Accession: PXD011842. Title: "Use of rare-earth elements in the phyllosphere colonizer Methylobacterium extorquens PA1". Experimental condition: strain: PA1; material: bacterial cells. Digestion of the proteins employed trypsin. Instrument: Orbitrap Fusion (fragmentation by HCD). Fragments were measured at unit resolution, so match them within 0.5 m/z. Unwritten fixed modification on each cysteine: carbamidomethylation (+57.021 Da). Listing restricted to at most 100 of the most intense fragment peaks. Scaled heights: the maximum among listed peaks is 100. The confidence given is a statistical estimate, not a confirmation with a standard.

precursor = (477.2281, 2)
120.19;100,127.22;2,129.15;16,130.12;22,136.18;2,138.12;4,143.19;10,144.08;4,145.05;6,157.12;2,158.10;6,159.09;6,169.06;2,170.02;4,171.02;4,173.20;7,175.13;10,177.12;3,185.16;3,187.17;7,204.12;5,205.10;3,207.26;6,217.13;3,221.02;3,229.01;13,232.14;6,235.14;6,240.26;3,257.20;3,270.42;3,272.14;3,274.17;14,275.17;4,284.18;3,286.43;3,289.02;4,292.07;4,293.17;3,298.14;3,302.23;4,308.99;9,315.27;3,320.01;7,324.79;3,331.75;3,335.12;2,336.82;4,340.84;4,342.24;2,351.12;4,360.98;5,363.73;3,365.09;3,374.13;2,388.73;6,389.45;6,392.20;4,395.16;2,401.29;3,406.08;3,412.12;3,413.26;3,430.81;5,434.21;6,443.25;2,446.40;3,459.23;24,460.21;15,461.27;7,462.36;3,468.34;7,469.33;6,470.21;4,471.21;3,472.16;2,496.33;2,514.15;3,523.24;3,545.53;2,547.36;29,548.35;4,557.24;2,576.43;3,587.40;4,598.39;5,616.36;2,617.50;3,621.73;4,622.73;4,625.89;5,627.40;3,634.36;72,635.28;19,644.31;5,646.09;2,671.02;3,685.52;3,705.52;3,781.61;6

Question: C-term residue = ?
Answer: Arginine, R.

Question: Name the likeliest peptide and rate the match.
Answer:
1. DGFSSWVR (secure, 99%)

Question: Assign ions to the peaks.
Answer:
120.19 F immonium
634.36 y5
547.36 y4
635.28 y5 iso1
274.17 y2
175.13 y1
145.05 a2
159.09 W immonium
548.35 y4 iso1
257.20 y2-17
616.36 y5-18